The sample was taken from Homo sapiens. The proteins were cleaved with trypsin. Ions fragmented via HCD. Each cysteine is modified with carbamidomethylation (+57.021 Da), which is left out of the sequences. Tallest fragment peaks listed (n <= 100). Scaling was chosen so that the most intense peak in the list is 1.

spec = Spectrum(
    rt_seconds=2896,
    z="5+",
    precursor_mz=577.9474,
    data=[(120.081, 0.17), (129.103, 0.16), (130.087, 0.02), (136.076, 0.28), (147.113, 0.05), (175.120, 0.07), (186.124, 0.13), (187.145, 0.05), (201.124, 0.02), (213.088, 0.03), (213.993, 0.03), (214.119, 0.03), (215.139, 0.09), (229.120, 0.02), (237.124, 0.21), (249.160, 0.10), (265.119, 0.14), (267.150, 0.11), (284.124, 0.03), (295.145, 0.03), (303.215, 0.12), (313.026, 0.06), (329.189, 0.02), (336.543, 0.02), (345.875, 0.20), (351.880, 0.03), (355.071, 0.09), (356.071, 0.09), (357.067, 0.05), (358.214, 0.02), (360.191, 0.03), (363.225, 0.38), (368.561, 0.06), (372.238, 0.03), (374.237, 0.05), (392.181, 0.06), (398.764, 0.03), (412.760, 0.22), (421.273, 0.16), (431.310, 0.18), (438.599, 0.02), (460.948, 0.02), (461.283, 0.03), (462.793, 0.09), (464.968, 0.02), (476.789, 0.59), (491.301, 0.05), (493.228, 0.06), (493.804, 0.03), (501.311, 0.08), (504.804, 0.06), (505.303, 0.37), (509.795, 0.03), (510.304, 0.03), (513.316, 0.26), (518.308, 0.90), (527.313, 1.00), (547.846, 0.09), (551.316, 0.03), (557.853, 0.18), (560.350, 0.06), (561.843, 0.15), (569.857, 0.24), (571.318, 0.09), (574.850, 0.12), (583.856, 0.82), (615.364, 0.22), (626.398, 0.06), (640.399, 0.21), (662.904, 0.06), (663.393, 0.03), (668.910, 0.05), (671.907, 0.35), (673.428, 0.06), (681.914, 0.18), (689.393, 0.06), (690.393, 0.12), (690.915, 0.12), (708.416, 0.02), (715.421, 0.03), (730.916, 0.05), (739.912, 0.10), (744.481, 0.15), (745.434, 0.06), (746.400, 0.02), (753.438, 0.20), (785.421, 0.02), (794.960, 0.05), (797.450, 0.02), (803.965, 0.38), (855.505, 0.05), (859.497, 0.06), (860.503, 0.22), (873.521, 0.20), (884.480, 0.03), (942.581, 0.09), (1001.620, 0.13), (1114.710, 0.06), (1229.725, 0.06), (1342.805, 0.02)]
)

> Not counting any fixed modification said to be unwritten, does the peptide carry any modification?
Modifications to report: none.

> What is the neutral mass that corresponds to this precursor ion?
By the relation M = (m/z − 1.00728) × 5, M is 2884.701 Da.

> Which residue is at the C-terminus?
Lysine, i.e. K.

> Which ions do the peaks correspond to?
147.113 [y1] | 303.215 [y2] | 431.310 [y3] | 560.350 [y4] | 673.428 [y5] | 744.481 [y6] | 873.521 [y7] | 1001.620 [y8] | 501.311 [y8^2] | 1114.710 [y9] | 557.853 [y9^2] | 372.238 [y9^3] | 1229.725 [y10] | 615.364 [y10^2] | 1342.805 [y11] | 671.907 [y11^2] | 753.438 [y12^2] | 803.965 [y13^2] | 860.503 [y14^2] | 363.225 [b6^2] | 412.760 [b7^2] | 476.789 [b8^2] | 527.313 [b9^2] | 351.880 [b9^3] | 583.856 [b10^2] | 640.399 [b11^2] | 690.915 [b12^2] | 460.948 [b12^3] | 129.103 [y1-H2O] | 130.087 [y1-NH3] | 855.505 [y7-H2O] | 662.904 [y11-H2O^2] | 663.393 [y11-NH3^2] | 794.960 [y13-H2O^2] | 708.416 [b6-NH3] | 518.308 [b9-H2O^2] | 574.850 [b10-H2O^2] | 681.914 [b12-H2O^2] | 187.145 [internal TL-CO] | 201.124 [internal EV-CO] | 215.139 [internal TL] | 229.120 [internal EV] | 237.124 [internal TY-CO] | 265.119 [internal TY] | 392.181 [internal YID] | 493.228 [internal TYID] | 136.076 [Y immonium] | 461.283 [b12^3 13C]

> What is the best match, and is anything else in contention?
RRAVIEVQTLITYIDLKEALEKRK
Match confidence: firm, 99%

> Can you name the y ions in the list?
y1, y2, y3, y4, y5, y6, y7, y8, y9, y10, y11, y12, y13 and y14.

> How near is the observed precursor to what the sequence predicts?
Theoretical m/z 577.9445; mass error +5.0 ppm.

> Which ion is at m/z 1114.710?
The signal at m/z 1114.710 is annotated y9: the last 9 residues (LKEALEKRK), charge 1+.

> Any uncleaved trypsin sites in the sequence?
Missed sites: 5, after R1, R2, K17, K22 and R23.